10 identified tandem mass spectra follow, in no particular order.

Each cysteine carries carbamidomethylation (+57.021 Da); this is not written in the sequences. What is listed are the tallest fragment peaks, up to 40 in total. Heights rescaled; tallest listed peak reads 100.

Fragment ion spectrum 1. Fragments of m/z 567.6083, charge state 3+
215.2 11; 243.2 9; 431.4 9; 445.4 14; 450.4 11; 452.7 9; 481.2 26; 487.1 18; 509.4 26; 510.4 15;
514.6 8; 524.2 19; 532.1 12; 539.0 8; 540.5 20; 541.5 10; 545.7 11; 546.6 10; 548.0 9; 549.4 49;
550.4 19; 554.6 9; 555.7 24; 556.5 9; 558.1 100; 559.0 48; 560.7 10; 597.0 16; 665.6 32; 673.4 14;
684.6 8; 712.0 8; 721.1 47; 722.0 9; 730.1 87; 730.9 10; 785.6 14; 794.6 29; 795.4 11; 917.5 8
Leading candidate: LEEHFKDEDLNSPK, probability 99%
Monoisotopic mass: 1699.8053 Da; Bond coverage: 8 of 13; Neutral mass: 1699.803 Da
What each peak is: 558.1: y5, 730.1: y12(2+), 559.0: y5+i, 665.6: y11(2+), 794.6: y13(2+), 509.4: b4, 540.5: y5-H2O, 597.0: y10(2+), 445.4: y4, 673.4: y6, 215.2: a2, 450.4: b7(2+) or y8-H2O(2+), 243.2: b2, 917.5: y8

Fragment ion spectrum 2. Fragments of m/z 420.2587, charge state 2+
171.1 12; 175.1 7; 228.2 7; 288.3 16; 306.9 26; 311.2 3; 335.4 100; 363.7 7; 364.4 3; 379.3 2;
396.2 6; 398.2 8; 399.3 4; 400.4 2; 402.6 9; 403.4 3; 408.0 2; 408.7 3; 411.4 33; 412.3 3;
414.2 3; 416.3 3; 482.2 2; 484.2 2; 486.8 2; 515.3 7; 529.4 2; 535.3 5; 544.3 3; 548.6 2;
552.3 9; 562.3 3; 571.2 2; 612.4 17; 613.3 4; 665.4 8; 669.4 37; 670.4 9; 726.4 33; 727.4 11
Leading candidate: LGGPVQLR, probability 99%
Monoisotopic mass: 838.5025 Da; Bond coverage: 7 of 7; Neutral mass: 838.503 Da
What each peak is: 335.4: y6(2+), 669.4: y6, 726.4: y7, 411.4: precursor-H2O(2+), 306.9: y5(2+), 612.4: y5, 288.3: y2, 171.1: b2, 727.4: y7+i, 552.3: b6, 670.4: y6+i, 665.4: b7, 363.7: y7(2+), 175.1: y1, 515.3: y4, 228.2: b3, 535.3: b6-NH3, 613.3: y5+i, 416.3: y3

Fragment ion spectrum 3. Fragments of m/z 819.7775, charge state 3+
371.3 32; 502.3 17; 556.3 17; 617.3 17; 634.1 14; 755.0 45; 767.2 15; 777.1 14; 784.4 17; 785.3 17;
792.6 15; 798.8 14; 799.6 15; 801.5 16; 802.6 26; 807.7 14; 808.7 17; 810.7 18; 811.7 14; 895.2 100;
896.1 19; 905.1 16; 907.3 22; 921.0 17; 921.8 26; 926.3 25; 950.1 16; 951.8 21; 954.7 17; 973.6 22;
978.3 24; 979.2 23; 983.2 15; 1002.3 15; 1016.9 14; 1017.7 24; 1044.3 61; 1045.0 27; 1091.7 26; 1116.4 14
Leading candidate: IIGFSPILLQAIMSDQLDMPVR, probability 90%
Monoisotopic mass: 2456.3171 Da; Bond coverage: 7 of 21; Neutral mass: 2456.311 Da
What each peak is: 1044.3: b19(2+), 371.3: y3, 973.6: y8, 954.7: b9, 921.0: b17(2+), 502.3: y4, 617.3: y5, 1116.4: y20(2+), 634.1: b12(2+)

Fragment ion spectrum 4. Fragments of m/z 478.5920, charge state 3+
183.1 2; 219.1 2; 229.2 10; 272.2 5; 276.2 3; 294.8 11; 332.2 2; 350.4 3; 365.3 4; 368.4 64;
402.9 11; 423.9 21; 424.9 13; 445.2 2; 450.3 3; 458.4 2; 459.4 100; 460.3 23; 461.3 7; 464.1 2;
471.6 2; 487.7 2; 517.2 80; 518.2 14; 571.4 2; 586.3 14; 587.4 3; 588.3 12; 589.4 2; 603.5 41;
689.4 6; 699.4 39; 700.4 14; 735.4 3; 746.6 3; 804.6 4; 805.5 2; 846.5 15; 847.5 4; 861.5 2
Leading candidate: LDPFIIFAGGMPR, probability 99%
Monoisotopic mass: 1432.7537 Da; Bond coverage: 7 of 12; Neutral mass: 1432.754 Da
What each peak is: 459.4: b8(2+), 517.2: y5, 368.4: y7(2+), 603.5: y11(2+), 699.4: b6, 460.3: y4, 423.9: b7(2+), 846.5: b7, 586.3: b5, 700.4: b6+i, 518.2: y5+i, 588.3: y6, 294.8: y6(2+), 229.2: b2, 461.3: y4+i, 272.2: y2, 847.5: b7+i, 450.3: b8-H2O(2+), 735.4: y7, 587.4: b5+i, 350.4: b6(2+), 589.4: y6+i

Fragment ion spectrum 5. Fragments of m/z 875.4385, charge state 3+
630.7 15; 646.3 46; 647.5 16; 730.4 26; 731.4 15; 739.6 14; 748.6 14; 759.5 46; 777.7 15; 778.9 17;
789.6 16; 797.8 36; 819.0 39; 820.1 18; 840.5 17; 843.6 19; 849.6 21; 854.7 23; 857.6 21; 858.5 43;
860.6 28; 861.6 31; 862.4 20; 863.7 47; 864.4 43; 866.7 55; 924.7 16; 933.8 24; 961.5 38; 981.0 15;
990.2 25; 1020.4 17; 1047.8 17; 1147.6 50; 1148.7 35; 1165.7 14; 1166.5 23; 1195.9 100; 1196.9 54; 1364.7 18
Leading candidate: IKDYDIISSDDVIGETTIDLENR, probability 90%
Monoisotopic mass: 2623.2865 Da; Bond coverage: 9 of 22; Neutral mass: 2623.294 Da
What each peak is: 1147.6: y10, 759.5: y6, 646.3: y5, 961.5: y8, 1148.7: y10+i, 861.6: b7, 860.6: y7, 730.4: b6-H2O or b13-H2O(2+), 990.2: b18(2+), 933.8: b17(2+), 862.4: b7+i, 843.6: b7-H2O or y7-NH3, 1364.7: b12, 1047.8: b19(2+), 924.7: b17-H2O(2+), 647.5: y5+i, 739.6: b13(2+), 748.6: b6

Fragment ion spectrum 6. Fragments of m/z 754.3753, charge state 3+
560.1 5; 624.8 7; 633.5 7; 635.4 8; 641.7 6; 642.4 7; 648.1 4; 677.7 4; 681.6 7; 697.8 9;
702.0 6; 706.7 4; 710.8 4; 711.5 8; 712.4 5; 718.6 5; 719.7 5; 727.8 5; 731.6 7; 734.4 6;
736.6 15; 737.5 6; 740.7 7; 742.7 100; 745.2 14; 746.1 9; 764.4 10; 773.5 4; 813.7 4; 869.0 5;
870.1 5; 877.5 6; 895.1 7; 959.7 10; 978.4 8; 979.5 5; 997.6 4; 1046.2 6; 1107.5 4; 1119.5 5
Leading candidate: ETIEDKVTHTETLESTVGGSK, probability 90%
Monoisotopic mass: 2260.1071 Da; Bond coverage: 8 of 20; Neutral mass: 2260.104 Da
What each peak is: 764.4: y8, 959.7: y18(2+), 635.4: y7, 978.4: y10, 895.1: y17(2+), 642.4: b11(2+), 877.5: y9, 979.5: y10+i, 773.5: y15(2+), 1107.5: y11

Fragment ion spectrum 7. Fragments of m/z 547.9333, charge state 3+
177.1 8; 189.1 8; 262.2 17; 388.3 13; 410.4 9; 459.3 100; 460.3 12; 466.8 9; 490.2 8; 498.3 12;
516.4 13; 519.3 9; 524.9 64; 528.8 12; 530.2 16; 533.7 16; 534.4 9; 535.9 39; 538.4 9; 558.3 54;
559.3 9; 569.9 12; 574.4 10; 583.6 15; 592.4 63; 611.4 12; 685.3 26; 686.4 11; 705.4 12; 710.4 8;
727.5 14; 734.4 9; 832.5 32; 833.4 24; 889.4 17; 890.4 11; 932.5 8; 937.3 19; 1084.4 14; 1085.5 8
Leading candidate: TSTAEDFANFVANVR, probability 99%
Monoisotopic mass: 1640.7794 Da; Bond coverage: 9 of 14; Neutral mass: 1640.778 Da
What each peak is: 459.3: y4, 592.4: b11(2+), 558.3: y5, 937.3: b9, 262.2: a3, 533.7: b10-H2O(2+), 1084.4: b10, 727.5: y13(2+), 388.3: y3, 460.3: y4+i, 705.4: y6, 734.4: b14(2+), 410.4: y7(2+), 519.3: y9(2+), 559.3: y5+i, 189.1: b2, 490.2: b5, 1085.5: b10+i

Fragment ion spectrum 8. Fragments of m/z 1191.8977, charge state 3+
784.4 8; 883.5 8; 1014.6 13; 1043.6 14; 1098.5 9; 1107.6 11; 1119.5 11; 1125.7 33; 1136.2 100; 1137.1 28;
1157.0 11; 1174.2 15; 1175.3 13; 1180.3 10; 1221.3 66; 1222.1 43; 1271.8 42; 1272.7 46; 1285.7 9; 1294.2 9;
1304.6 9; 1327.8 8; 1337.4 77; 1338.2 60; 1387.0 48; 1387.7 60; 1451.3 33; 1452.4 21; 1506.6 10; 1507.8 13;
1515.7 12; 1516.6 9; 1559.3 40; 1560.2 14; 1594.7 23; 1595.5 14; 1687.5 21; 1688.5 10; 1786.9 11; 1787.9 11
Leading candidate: TVGEASQEVMTGIGETADDMDRMYQETLLALAK, probability 90%
Monoisotopic mass: 3572.6685 Da; Bond coverage: 10 of 32; Neutral mass: 3572.671 Da
What each peak is: 1136.2: y20(2+), 1337.4: y24(2+), 1221.3: y22(2+), 1387.0: y25(2+), 1271.8: y23(2+), 1125.7: y31(3+), 1451.3: y26(2+), 1594.7: y29(2+), 1687.5: y31(2+), 1014.6: b10-H2O, 1515.7: y27(2+), 1107.6: y19(2+), 1098.5: y19-H2O(2+), 1285.7: b24-H2O(2+) or b13-H2O, 784.4: b8-H2O, 883.5: b9-H2O

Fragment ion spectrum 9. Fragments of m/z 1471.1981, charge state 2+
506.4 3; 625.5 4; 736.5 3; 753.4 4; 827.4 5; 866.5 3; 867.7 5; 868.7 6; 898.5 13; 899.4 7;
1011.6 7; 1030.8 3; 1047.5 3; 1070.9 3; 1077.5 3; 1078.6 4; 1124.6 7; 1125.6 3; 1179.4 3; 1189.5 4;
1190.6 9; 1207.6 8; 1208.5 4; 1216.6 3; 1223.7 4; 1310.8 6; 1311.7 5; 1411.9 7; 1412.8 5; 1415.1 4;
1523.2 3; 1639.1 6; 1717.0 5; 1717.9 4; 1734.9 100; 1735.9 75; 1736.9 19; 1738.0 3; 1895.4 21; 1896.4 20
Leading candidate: EGILNDEIYCPPETSVLLASYACQAK, probability 90%
Monoisotopic mass: 2940.3885 Da; Bond coverage: 10 of 25; Neutral mass: 2940.382 Da
What each peak is: 1734.9: y16, 1735.9: y16+i, 898.5: y8, 1190.6: b10-NH3, 1207.6: b10, 1411.9: y13, 899.4: y8+i, 1011.6: y9, 1124.6: y10, 1310.8: y12, 827.4: y7, 1311.7: y12+i, 1412.8: y13+i, 1717.0: y16-H2O, 1223.7: y11, 1208.5: b10+i, 625.5: b6-NH3, 1189.5: b10-H2O, 753.4: b7-H2O, 1125.6: y10+i, 506.4: y4, 1047.5: b9, 866.5: b8-H2O

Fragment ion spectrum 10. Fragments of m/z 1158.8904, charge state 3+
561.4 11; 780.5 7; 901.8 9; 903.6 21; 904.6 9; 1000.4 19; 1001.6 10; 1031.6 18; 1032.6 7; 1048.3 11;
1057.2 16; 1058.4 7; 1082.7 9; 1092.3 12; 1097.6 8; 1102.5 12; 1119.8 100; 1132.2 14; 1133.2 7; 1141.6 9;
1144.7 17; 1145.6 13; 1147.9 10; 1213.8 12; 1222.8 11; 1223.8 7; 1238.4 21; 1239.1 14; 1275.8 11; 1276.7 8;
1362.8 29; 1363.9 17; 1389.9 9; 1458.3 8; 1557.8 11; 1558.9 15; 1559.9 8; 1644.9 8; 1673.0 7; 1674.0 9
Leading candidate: QTRPTITSDPDAM(+15.99)EQDGGPVSMLQTQISDIVK, probability 90%
Monoisotopic mass: 3473.6654 Da; Bond coverage: 14 of 31; Neutral mass: 3473.649 Da
What each peak is: 1362.8: y12, 903.6: y8, 1238.4: y23(2+), 1000.4: b9, 1031.6: y9, 1144.7: y10, 1363.9: y12+i, 1057.2: b20(2+), 1558.9: y14, 1132.2: y21(2+), 1145.6: y10+i, 1213.8: b23-H2O(2+), 561.4: y5, 1222.8: b23(2+), 1275.8: y11, 1001.6: b9+i, 1082.7: y30(3+), 1389.9: y26(2+), 1674.0: y31(2+), 901.8: b16(2+), 904.6: y8+i, 1276.7: y11+i, 1097.6: b10, 1032.6: y9+i, 1673.0: y16

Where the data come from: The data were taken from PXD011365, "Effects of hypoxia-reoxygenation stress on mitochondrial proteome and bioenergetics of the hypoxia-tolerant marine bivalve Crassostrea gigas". The sample was obtained from Magallana gigas. Proteins were proteolysed with trypsin. MS2 resolution: low (0.5 m/z tolerance).